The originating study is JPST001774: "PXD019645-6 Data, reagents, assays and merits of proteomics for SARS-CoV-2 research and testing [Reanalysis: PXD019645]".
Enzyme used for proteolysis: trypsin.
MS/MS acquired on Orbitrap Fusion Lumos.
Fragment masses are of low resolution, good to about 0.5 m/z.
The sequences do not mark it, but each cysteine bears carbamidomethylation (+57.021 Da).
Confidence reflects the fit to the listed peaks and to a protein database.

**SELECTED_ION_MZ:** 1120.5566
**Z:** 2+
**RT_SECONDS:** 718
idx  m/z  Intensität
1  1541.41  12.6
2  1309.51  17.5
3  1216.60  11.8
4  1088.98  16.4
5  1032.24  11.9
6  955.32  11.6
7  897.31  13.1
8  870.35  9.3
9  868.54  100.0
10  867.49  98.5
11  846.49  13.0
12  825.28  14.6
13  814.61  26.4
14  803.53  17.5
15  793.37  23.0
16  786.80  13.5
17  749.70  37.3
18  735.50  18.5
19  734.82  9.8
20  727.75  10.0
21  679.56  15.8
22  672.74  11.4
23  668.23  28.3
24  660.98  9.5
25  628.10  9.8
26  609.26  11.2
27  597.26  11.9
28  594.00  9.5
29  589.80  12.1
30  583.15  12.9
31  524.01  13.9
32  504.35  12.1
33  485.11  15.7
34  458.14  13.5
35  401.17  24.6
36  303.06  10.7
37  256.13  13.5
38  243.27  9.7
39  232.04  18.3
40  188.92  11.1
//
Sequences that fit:
  TSMTEEYRVPDGM(ox)VGLIIGR - 90%
Elemental formula: C95H158N26O32S2
Mass error: +0.4 ppm
Matched intensity: 11%
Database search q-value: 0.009
Measured neutral mass: 2239.099 Da
Residues the ladder does not order: T1-S2, M3-P10, G12-V14, G15-L16, G19-R20
Assignments: y2 232.04, y4 458.14, y6 628.10, y10^2+ 524.01, b2 188.92, b11 1309.51